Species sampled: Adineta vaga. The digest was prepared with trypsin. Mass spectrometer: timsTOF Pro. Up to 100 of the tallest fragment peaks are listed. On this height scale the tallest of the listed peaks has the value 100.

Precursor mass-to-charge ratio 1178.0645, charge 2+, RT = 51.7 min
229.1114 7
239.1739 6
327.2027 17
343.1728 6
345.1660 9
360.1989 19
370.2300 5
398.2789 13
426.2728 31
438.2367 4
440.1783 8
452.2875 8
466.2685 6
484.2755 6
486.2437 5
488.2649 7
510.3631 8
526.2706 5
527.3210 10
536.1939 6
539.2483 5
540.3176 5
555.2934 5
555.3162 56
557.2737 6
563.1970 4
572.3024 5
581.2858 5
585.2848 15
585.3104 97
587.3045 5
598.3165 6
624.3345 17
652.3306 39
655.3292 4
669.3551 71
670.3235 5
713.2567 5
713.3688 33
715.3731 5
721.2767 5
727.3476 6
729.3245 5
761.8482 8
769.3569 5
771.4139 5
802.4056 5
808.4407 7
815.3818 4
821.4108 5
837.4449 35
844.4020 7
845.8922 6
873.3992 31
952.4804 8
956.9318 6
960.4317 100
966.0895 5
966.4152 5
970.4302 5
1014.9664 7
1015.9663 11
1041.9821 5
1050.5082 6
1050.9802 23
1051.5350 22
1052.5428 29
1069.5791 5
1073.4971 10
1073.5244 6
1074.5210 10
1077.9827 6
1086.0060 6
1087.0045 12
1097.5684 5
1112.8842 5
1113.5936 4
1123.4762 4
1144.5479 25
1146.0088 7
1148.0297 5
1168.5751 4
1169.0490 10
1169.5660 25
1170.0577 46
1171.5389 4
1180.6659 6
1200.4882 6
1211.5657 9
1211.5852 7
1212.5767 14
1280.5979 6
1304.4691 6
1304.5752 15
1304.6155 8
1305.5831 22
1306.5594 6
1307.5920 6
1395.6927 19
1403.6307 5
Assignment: AIAAVENPADVC[+57.0215]AISC[+57.0215]QPQGQR
ID confidence: 99%
Modifications: carbamidomethylation on C12 and carbamidomethylation on C16; Molecular formula: C96H159N31O34S2; Precursor error: +1.6 ppm; Matched intensity: 65%; Cleavages seen: 16 of 21; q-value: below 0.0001; Neutral mass: 2354.114 Da; Order taken from the database: A1-I2, P8-A9, G20-R22
Marked peaks: 327.2027 [b4], 343.1728 [y3-NH3], 360.1989 [y3], 398.2789 [a5], 426.2728 [b5], 488.2649 [y4], 527.3210 [a6], 555.3162 [b6], 585.3104 [y5], 652.3306 [b7-NH3], 669.3551 [b7], 713.3688 [y6], 837.4449 [b9], 873.3992 [y7], 952.4804 [b10], 956.9318 [y17-NH3^2], 960.4317 [y8], 1014.9664 [y18^2], 1041.9821 [y19-NH3^2], 1051.5350 [b11], 1052.5428 [b11 M+1], 1073.5244 [y9], 1086.0060 [y20^2], 1144.5479 [y10], 1169.0490 [parent-H2O^2], 1169.5660 [parent-NH3^2], 1170.0577 [parent-NH3^2 M+1], 1211.5657 [b12], 1304.5752 [y11], 1305.5831 [y11 M+1], 1395.6927 [b14], 1403.6307 [y12]